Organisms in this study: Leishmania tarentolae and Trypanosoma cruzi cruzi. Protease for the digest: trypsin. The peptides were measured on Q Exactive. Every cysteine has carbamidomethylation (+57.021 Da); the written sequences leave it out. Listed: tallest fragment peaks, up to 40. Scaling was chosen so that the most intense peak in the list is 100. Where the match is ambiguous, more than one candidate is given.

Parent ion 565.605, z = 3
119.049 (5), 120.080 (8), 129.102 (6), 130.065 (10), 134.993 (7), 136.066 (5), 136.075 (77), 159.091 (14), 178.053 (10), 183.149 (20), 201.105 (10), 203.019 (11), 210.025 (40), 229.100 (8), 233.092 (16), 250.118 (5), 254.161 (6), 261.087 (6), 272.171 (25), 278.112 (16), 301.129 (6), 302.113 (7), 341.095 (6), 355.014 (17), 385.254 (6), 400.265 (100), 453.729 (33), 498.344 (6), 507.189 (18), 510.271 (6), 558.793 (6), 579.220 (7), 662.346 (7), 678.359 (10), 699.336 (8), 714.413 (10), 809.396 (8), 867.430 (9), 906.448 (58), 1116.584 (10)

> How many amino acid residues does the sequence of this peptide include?
13 residues.

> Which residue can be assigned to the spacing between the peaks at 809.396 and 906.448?
A residue mass of 97.053, that of proline (P), matches the observed gap of 97.052.

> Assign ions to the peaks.
400.265 -> y3 +PRK, 678.359 -> y5 +YD, 809.396 -> y6 +M, 906.448 -> y7 +P, 453.729 -> y7^2, 510.271 -> y8^2 +L, 1116.584 -> y9 +P, 558.793 -> y9^2, 278.112 -> b2 +YN, 579.220 -> b4 +WD, 129.102 -> y1-H2O, 261.087 -> b2-NH3, 250.118 -> a2, 201.105 -> int. PM-CO, 229.100 -> int. PM, 254.161 -> int. PR, 301.129 -> int. NW, 302.113 -> int. WD, 507.189 -> int. PMYD, 136.075 -> Imm-Y, 159.091 -> Imm-W

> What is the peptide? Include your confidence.
YNWDPLPMYDPRK, probability 99%

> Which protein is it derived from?
Uncharacterized protein (LtaPh_3307201, A0A640KRR6, Leishmania tarentolae), residues 38 to 50 (shared; other genes: 3).

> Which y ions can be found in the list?
y3, y5, y6, y7, y8 and y9.